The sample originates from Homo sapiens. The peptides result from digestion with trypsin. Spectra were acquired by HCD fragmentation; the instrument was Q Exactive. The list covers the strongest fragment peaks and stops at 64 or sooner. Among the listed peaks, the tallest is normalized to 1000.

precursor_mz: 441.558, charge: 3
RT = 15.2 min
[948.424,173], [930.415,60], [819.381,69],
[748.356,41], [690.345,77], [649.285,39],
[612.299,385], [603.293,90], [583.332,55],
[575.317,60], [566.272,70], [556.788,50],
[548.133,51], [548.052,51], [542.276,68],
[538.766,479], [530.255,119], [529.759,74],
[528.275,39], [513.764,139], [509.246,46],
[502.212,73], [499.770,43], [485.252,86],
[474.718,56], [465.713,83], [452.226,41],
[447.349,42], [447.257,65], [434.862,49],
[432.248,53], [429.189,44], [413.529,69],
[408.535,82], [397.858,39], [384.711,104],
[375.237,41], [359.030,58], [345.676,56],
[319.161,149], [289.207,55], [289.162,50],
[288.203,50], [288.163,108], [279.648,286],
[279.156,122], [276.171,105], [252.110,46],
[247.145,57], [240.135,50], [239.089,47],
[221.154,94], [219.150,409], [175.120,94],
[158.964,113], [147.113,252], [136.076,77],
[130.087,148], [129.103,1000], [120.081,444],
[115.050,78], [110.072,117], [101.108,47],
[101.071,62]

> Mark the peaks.
| m/z | ion |
|---|---|
| 147.113 | y1 |
| 319.161 | y3 |
| 447.257 | y4 |
| 575.317 | y5 |
| 288.163 | y5++ |
| 690.345 | y6 |
| 345.676 | y6++ |
| 819.381 | y7 |
| 948.424 | y8 |
| 474.718 | y8++ |
| 538.766 | y9++ |
| 612.299 | y10++ |
| 408.535 | y10+++ |
| 247.145 | b2 |
| 375.237 | b3 |
| 748.356 | b6 |
| 129.103 | y1-H2O |
| 130.087 | y1-NH3 |
| 279.156 | y5-H2O++ |
| 279.648 | y5-NH3++ |
| 930.415 | y8-H2O |
| 465.713 | y8-H2O++ |
| 529.759 | y9-H2O++ |
| 530.255 | y9-NH3++ |
| 603.293 | y10-H2O++ |
| 219.150 | a2 |
| 276.171 | internal-FK |
| 502.212 | internal-KEEN[Deamidated] |
| 101.071 | immonium Q |
| 101.108 | immonium K |
| 120.081 | immonium F |

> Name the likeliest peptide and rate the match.
VFKEEN[Deamidated]QKGDK (99%)